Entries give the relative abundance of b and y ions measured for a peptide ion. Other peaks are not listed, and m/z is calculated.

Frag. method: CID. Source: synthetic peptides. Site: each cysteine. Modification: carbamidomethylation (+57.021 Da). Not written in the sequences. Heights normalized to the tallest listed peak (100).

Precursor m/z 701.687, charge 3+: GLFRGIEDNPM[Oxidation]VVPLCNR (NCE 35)
289.16 1 y2
330.17 15 y5^2+
379.70 4 y6^2+
444.73 2 b8^2+
449.19 4 y3
474.28 2 b4
501.75 2 b9^2+
551.28 48 y9^2+
562.28 3 y4
623.80 23 b11^2+
644.39 6 b6
659.33 100 y5
665.82 12 y11^2+
673.33 55 b12^2+
722.87 67 b13^2+
730.34 6 y12^2+
758.40 18 y6
773.43 2 b7
815.39 3 y14^2+
827.93 3 b15^2+
857.47 10 y7
888.46 3 b8
907.95 2 b16^2+
964.97 2 b17^2+
966.97 2 y16^2+
1002.50 23 b9
1004.50 6 y8
1246.59 1 b11
1345.66 2 b12
1444.73 4 b13

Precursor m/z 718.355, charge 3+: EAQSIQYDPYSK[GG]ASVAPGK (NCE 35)
301.19 19 y3
315.18 1 y7^2+
329.15 4 b3
372.22 12 y4
416.18 2 b4
436.25 6 y8^2+
471.29 6 y5
479.77 11 y9^2+
529.26 9 b5
558.32 19 y6
561.30 5 y10^2+
609.83 66 y11^2+
629.36 14 y7
657.32 6 b6
667.34 45 y12^2+
748.87 80 y13^2+
762.85 3 b12^2+
798.37 2 b13^2+
812.90 100 y14^2+
820.38 4 b7
841.89 3 b14^2+
869.44 34 y15^2+
871.50 3 y8
891.42 3 b15^2+
912.96 36 y16^2+
926.94 3 b16^2+
935.41 8 b8
958.53 3 y9
975.47 2 b17^2+
976.99 10 y17^2+
1003.98 3 b18^2+
1012.51 2 y18^2+
1121.59 2 y10
1195.53 2 b10
1218.65 3 y11

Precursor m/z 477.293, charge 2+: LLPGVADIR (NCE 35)
227.18 8 b2
288.20 9 y2
364.21 100 y7^2+
666.38 2 b7
727.41 24 y7

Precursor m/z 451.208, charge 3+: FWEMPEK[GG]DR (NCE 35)
175.12 25 y1
266.65 5 y3^2+
290.15 18 y2
331.17 4 y4^2+
334.15 53 b2
379.69 100 y5^2+
445.21 25 y6^2+
463.20 20 b3
509.73 50 y7^2+
532.28 32 y3
589.25 2 b8^2+
594.24 23 b4
602.77 43 y8^2+
661.33 7 y4
691.29 4 b5
758.38 18 y5
820.33 2 b6
889.42 2 y6

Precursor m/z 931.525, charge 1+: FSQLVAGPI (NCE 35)
357.21 1 y4
363.17 5 b3
456.28 8 y5
476.25 9 b4
569.37 4 y6
575.32 52 b5
646.36 65 b6
697.42 7 y7
703.38 100 b7
800.43 21 b8

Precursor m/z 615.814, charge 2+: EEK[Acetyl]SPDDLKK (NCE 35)
259.09 5 b2
275.21 8 y2
388.29 32 y3
401.72 2 y7^2+
429.20 20 b3
486.77 66 y8^2+
503.32 31 y4
516.23 10 b4
542.76 16 b9^2+
551.29 29 y9^2+
715.40 100 y6
728.31 7 b6
802.43 92 y7
843.34 7 b7
956.42 11 b8
972.54 22 y8
1084.52 16 b9

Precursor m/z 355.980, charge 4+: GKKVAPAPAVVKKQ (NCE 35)
147.08 3 y1
186.12 3 b2
242.67 18 b5^2+
251.67 4 y4^2+
257.17 5 y7^3+
275.17 2 y2
291.19 2 b6^2+
301.21 2 y5^2+
307.20 7 b10^3+
313.20 100 y9^3+
326.71 16 b7^2+
336.72 8 y6^2+
340.22 4 b11^3+
375.24 6 b8^2+
385.25 74 y7^2+
403.27 8 y3
410.76 16 b9^2+
412.60 12 y12^3+
413.29 11 b4
420.77 15 y8^2+
425.62 8 b13^3+
455.30 3 y13^3+
460.29 15 b10^2+
469.30 70 y9^2+
484.32 14 b5
502.33 9 y4
504.81 6 y10^2+
554.35 1 y11^2+
601.40 4 y5
652.41 3 b7
672.44 1 y6
769.49 5 y7

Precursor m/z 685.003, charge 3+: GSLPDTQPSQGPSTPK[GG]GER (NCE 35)
350.69 1 y5^2+
493.26 2 y8^2+
521.77 2 y9^2+
571.27 2 b6
585.80 1 y10^2+
677.84 17 y12^2+
699.33 2 b7
700.37 4 y5
741.87 4 y13^2+
792.39 2 y14^2+
849.91 4 y15^2+
898.43 100 y16^2+

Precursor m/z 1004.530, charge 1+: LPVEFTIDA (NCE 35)
439.26 14 b4
566.28 4 y5
586.32 27 b5
687.37 45 b6
695.32 7 y6
800.46 52 b7
891.45 4 y8
915.48 100 b8

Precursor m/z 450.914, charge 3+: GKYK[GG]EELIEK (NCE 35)
147.11 19 y1
175.10 7 b3^2+
186.12 44 b2
195.12 4 y3^2+
251.67 19 y4^2+
276.16 30 y2
296.17 70 b4^2+
316.19 7 y5^2+
349.19 15 b3
360.69 44 b5^2+
380.71 11 y6^2+
389.24 100 y3
425.21 70 b6^2+
481.75 56 b7^2+
501.78 15 y7^2+
502.32 100 y4
538.29 33 b8^2+
583.31 100 y8^2+
591.32 56 b4
602.81 67 b9^2+
631.37 63 y5
647.36 26 y9^2+
720.37 15 b5
760.41 67 y6
849.41 7 b6
962.49 4 b7

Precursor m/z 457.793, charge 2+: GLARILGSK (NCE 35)
147.11 20 y1
171.11 14 b2
199.63 12 b4^2+
234.14 19 y2
242.15 6 b3
256.17 4 b5^2+
291.17 54 y3
312.71 2 b6^2+
337.22 3 y6^2+
341.22 3 b7^2+
372.74 24 y7^2+
384.74 4 b8^2+
398.25 20 b4
404.25 18 y4
429.28 26 y8^2+
511.34 20 b5
517.33 11 y5
624.42 100 b6
673.44 14 y6
681.44 51 b7
744.47 31 y7
768.47 76 b8